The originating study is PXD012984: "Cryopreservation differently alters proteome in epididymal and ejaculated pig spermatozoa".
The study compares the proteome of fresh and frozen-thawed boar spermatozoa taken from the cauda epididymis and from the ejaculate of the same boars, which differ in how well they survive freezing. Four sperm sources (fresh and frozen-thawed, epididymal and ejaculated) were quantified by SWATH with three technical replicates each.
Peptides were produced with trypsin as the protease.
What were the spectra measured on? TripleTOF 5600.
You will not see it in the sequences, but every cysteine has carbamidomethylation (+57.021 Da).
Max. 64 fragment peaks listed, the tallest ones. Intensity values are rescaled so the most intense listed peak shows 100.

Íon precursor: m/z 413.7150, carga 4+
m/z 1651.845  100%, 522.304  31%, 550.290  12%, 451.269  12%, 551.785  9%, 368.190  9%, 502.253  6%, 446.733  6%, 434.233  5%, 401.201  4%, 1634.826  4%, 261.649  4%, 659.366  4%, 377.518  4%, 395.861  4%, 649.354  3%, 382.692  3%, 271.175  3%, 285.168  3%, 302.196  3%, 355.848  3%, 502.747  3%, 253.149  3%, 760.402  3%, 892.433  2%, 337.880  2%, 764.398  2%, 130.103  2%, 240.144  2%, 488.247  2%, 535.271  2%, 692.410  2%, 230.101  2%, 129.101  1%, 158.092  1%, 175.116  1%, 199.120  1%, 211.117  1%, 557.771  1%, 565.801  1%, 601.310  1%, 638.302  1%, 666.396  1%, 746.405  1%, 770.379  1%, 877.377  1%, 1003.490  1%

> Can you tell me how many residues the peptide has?
Number of residues: 13.

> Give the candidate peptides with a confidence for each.
  RQQHVDQTHAYIR - very strong, 99%

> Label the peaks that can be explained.
p: 1651.845
y4: 522.304
b4: 550.290
y3: 451.269
y9++: 551.785
y9+++: 368.190
y8++: 502.253
y3-NH3: 434.233
b10+++: 401.201
y5: 659.366
b9+++: 377.518
b5: 649.354
b6++: 382.692
y2-NH3: 271.175
b2: 285.168
y6: 760.402
b7: 892.433
b8-H2O++: 488.247
y1-NH3: 158.092
y1: 175.116
y8: 1003.490